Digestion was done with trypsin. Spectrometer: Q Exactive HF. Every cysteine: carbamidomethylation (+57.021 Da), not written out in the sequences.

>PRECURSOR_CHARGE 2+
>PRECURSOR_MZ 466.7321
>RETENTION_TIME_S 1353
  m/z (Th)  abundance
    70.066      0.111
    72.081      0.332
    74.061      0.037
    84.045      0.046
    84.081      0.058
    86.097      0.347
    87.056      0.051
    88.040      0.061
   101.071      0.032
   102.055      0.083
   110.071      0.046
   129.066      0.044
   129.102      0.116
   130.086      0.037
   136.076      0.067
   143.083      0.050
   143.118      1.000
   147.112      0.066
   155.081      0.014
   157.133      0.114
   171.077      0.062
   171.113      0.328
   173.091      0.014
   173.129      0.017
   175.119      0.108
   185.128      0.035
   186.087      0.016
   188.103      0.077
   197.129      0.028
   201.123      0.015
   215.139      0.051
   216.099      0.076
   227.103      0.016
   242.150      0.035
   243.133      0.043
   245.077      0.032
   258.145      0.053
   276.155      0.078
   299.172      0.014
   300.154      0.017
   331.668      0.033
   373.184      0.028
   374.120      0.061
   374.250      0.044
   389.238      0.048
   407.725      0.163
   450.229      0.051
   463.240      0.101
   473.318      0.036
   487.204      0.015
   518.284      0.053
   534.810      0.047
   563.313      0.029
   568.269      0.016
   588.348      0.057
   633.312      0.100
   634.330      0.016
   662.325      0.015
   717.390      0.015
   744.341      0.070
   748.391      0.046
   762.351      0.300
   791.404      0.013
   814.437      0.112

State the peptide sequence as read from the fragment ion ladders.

The neutral mass calculated from the precursor m/z 466.7321 and charge 2+ is 931.450 Da.

y ions in order from the C-terminus, measured from water plus a proton (19.018):
y1 147.112: +128.094 = K
y2 276.155: +129.043 = E
y3 389.238: +113.083 = L/I
y4 518.284: +129.046 = E
y5 633.312: +115.028 = D
y6 762.351: +129.039 = E
From the last y ion up to MH+: 170.11 = a gap, perhaps A + V, or G + L/I

The b series is read from the N-terminus and starts from a proton (1.007):
b2 171.113: +170.106 = a gap, perhaps A + V, or G + L/I
b3 300.154: +129.041 = E

These steps get as far as <gap 170.106>EDELEK, leaving the gaps open. L is written for L/I.

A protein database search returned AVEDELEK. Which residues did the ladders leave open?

170.106 Da is AV, whose residues add up to 170.106.
The whole peptide comes to 931.450 Da, against 931.450 measured.

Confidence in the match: 0.99
What each peak is: 143.118 is a2, 86.097 is immonium L/I, 72.081 is immonium V, 171.113 is b2, 762.351 is y6, 129.102 is y1-H2O, 633.312 is y5, 102.055 is immonium E, 276.155 is y2, 744.341 is y6-H2O, 147.112 is y1, 374.120 is internal EDE, 88.040 is immonium D, 84.081 is immonium K-NH3, 258.145 is y2-H2O, 518.284 is y4, 215.139 is internal EL-CO, 389.238 is y3, 84.045 is immonium E-H2O, 243.133 is internal EL, 130.086 is y1-NH3, 245.077 is internal ED, 300.154 is b3, 487.204 is internal EDEL
Looks chimeric with: NTAGIEPEDVAKR (3+), giving 175.119 is y1, 216.099 is b2, 374.250 is y3, 473.318 is y4, 588.348 is y5, 717.390 is y6, 814.437 is y7